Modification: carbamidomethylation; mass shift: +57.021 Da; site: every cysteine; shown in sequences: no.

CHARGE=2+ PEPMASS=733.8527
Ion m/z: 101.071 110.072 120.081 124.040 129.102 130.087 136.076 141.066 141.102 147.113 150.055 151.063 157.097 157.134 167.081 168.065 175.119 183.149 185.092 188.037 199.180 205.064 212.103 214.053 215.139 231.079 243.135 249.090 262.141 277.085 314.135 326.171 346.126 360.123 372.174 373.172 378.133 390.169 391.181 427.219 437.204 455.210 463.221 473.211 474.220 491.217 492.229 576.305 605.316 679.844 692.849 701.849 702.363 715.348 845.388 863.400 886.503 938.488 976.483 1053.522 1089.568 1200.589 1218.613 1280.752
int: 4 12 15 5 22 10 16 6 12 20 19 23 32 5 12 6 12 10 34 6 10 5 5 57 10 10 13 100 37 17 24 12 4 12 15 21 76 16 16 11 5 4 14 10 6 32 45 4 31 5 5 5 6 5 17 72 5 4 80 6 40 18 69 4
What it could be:
1. TM[+15.9949]ELIEELTEDK, 99%
Elemental formula: C61H103N13O26S
Theoretical neutral mass: 1465.6858 Da
Precursor mass error: +3.4 ppm
Intensity explained: 71%
Bond coverage: 9 of 11
Protein's organism: Drosophila melanogaster
Neutral mass: 1465.691 Da
Order not fixed by the main ion series: T1-M2
Ions assigned:
- y1, 147.113
- y2, 262.141
- y3, 391.181
- y4, 492.229
- y5, 605.316
- y7, 863.400
- y8, 976.483
- y9, 1089.568
- y10, 1218.613
- b2, 249.090
- b3, 378.133
- b4, 491.217
- y1-H2O, 129.102
- y1-NH3, 130.087
- y3-H2O, 373.172
- y4-H2O, 474.220
- y7-H2O, 845.388
- b2-CH4SO, 185.092
- b2-H2O, 231.079
- b3-CH4SO, 314.135
- b3-H2O, 360.123
- b4-CH4SO, 427.219
- b4-H2O, 473.211
- a4, 463.221
- p-CH4SO++, 701.849
- internal-LT, 215.139
- internal-EL, 243.135
- internal-M[+15.9949]E, 277.085
- internal-TED, 346.126
- internal-IEE, 372.174
- internal-M[+15.9949]EL, 390.169

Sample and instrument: The sample comes from Drosophila melanogaster. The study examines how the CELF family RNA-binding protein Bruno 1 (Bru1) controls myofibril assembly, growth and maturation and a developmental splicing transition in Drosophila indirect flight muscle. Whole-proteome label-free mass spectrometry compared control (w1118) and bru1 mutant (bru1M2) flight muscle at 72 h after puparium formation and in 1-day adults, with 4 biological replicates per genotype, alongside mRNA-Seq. Sample details: material: flight muscle. Proteins were digested with trypsin. For these measurements the instrument was Q Exactive HF and fragmentation was done by HCD.